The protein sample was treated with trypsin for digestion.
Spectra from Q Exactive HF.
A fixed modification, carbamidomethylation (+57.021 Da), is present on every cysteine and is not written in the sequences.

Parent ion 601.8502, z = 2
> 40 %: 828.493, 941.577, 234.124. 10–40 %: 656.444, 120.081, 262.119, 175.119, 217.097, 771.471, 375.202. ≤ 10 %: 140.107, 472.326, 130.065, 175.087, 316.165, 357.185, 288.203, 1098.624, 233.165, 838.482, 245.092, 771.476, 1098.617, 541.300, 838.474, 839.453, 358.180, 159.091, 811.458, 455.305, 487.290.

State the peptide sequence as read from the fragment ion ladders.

Converting the precursor at m/z 601.8502 (2+) to neutral mass gives 1201.686 Da.

y ladder from the C-terminus, baseline water + proton = 19.018:
y1 175.119: +156.101 = R
y2 288.203: +113.084 = L/I
y ion 472.326: +184.123 = tentatively A + L/I, order unknown
y ion 656.444: +184.118 = tentatively A + L/I, order unknown
y ion 771.471: +115.027 = D
y ion 828.493: +57.022 = G
y ion 941.577: +113.084 = L/I
Whole peptide (MH+) minus the last y ion: 261.12 = tentatively F + N, order unknown

We read the b series from the N-terminus, starting from a proton (1.007):
b2 262.119: +261.112 = tentatively F + N, order unknown
b3 375.202: +113.083 = L/I

Putting the steps together: (261.112 Da)LGD(184.118 Da)(184.123 Da)LR. This is not a full sequence. L stands for leucine or isoleucine, which have the same mass.

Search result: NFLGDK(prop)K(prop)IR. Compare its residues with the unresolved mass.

261.112: NF, 261.111 by calculation
184.118: K(prop), 184.121 by calculation
184.123: K(prop), 184.121 by calculation
Peptide mass: 1201.682 Da (calculated).

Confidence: 90%
Peak labels:
  175.119 y1
  288.203 y2
  472.326 y3
  656.444 y4
  771.471 y5
  828.493 y6
  941.577 y7
  262.119 b2
  375.202 b3
  245.092 b2-NH3
  358.180 b3-NH3
  234.124 a2
  541.300 int. GDK(prop)K(prop)
  120.081 imm F